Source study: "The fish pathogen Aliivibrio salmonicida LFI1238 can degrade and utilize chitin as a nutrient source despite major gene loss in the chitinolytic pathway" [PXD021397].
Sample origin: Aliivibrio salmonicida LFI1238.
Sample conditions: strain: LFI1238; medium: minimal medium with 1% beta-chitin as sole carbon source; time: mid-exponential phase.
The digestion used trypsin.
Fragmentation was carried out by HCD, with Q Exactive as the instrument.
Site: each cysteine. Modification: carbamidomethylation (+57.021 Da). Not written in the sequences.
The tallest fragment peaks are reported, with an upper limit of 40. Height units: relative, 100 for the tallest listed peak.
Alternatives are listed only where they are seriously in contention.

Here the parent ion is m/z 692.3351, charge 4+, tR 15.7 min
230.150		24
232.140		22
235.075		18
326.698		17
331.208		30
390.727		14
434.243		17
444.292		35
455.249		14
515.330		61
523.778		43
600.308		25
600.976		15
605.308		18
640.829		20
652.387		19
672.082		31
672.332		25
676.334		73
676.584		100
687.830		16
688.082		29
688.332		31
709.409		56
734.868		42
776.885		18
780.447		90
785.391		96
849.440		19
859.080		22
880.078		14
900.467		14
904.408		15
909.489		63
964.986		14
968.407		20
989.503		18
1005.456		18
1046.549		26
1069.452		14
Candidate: KSM(+15.99)VM(+15.99)TEETKTSTAYHEAGHAIVGR (confidence 0.99)
Theoretical neutral mass: 2765.3113 Da | Intensity explained: 88% | Protein's organism: Aliivibrio salmonicida | Observed mass: 2765.311 Da
What each peak is:
230.150		24 [int. TK]
232.140		22 [y2+]
235.075		18 [int. SM(+15.99)]
326.698		17 [y6++]
331.208		30 [y3+]
390.727		14 [y8++]
434.243		17 [?]
444.292		35 [y4+]
455.249		14 [y9++]
515.330		61 [y5+]
523.778		43 [y10++]
600.308		25 [y17+++]
600.976		15 [?]
605.308		18 [y11++]
640.829		20 [y12++]
652.387		19 [y6+]
672.082		31 [?]
672.332		25 [?]
676.334		73 [precursor-CH4SO++++]
676.584		100 [precursor-CH4SO++++ isotope]
687.830		16 [precursor-H2O++++]
688.082		29 [precursor-NH3++++]
688.332		31 [precursor-NH3++++ isotope]
709.409		56 [y7+]
734.868		42 [y14++]
776.885		18 [y15-NH3++]
780.447		90 [y8+]
785.391		96 [y15++]
849.440		19 [y16++]
859.080		22 [?]
880.078		14 [y24+++]
900.467		14 [?]
904.408		15 [b8-CH4SO+]
909.489		63 [y9+]
964.986		14 [?]
968.407		20 [b8+]
989.503		18 [?]
1005.456		18 [b9-CH4SO+]
1046.549		26 [y10+]
1069.452		14 [b9+]